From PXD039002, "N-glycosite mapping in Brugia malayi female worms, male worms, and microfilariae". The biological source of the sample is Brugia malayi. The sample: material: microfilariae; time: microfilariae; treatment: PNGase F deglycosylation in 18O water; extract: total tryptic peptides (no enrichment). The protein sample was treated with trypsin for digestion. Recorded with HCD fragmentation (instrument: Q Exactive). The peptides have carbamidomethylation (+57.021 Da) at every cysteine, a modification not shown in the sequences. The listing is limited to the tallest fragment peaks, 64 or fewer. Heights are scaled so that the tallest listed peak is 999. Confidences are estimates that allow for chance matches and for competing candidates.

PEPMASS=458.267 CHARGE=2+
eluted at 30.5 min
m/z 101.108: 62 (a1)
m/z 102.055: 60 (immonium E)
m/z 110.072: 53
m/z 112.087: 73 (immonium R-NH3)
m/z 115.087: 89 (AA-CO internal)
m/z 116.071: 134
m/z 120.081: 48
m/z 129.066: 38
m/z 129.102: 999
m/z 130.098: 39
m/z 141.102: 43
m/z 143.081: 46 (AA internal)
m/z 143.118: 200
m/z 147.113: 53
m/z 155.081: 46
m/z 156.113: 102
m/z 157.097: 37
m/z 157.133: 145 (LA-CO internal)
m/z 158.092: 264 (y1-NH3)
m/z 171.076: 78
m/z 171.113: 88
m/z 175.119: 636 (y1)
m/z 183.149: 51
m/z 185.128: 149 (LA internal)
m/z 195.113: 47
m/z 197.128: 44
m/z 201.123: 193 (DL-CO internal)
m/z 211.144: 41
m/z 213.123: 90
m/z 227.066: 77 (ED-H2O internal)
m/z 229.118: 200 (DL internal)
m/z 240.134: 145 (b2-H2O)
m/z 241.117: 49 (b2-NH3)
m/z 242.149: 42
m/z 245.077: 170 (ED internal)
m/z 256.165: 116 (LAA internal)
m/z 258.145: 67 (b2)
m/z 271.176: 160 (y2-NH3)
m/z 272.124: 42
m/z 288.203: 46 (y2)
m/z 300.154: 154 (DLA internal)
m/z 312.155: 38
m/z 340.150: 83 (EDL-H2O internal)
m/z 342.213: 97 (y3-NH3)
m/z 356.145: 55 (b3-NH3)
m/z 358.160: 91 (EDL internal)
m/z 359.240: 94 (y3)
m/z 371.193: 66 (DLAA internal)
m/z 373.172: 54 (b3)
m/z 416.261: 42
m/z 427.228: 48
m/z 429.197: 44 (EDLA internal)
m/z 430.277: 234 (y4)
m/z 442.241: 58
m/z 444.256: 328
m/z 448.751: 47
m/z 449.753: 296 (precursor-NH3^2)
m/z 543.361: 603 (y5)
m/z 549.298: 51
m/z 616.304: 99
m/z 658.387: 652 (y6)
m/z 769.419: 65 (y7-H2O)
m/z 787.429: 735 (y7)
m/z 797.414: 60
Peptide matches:
1. KEDLAALR, confident, 99%
PTMs: none
Theoretical neutral mass: 914.5185 Da
Explained intensity: 66%
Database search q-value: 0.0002
Source protein: Protein disulfide-isomerase (pdi, A0A1S0S010)
Taxon: Brugia malayi
Order not shown by the fragments: none